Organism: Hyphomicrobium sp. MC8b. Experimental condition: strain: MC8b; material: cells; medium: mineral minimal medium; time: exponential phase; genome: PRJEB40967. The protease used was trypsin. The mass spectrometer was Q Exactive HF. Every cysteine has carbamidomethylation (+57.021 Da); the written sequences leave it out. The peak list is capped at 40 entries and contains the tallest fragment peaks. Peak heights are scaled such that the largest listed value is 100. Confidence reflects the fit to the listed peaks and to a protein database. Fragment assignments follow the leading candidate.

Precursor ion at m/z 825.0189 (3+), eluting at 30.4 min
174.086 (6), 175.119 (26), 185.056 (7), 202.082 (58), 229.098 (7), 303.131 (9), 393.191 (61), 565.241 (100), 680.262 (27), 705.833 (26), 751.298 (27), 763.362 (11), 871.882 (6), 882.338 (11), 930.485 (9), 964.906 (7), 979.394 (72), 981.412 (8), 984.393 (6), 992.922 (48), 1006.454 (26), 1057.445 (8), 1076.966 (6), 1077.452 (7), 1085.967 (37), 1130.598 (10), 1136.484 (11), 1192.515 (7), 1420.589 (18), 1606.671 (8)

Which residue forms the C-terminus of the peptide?
R, arginine.

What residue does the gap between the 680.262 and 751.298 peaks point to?
The separation is 71.036, consistent with alanine (A) at residue mass 71.037.

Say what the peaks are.
175.12 is y(1); 393.19 is y(3); 565.24 is y(5); 680.26 is y(6); 751.30 is y(7); 882.34 is y(8); 979.39 is y(9); 705.83 is y(12)++; 763.36 is y(13)++; 992.92 is y(18)++; 1057.45 is y(19)++; 1085.97 is y(20)++; 1136.48 is y(21)++; 202.08 is b(2); 303.13 is b(3); 1076.97 is y(20)-H2O++; 1077.45 is y(20)-NH3++; 185.06 is b(2)-NH3; 174.09 is a(2); 229.10 is int(PM)

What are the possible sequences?
- SNTGEGGEESDRFKPMAN[Deamidated]GDSMR: 0.99

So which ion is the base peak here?
m/z 565.241 is assigned as y(5), that is, the last 5 residues (GDSMR), charge 1+.

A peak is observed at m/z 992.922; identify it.
Assignment for m/z 992.922: y(18)++, i.e. the last 18 residues (GGEESDRFKPMANGDSMR), charge 2+.

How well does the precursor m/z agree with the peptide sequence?
Using the theoretical m/z of 825.0167, one obtains an error of +2.7 ppm.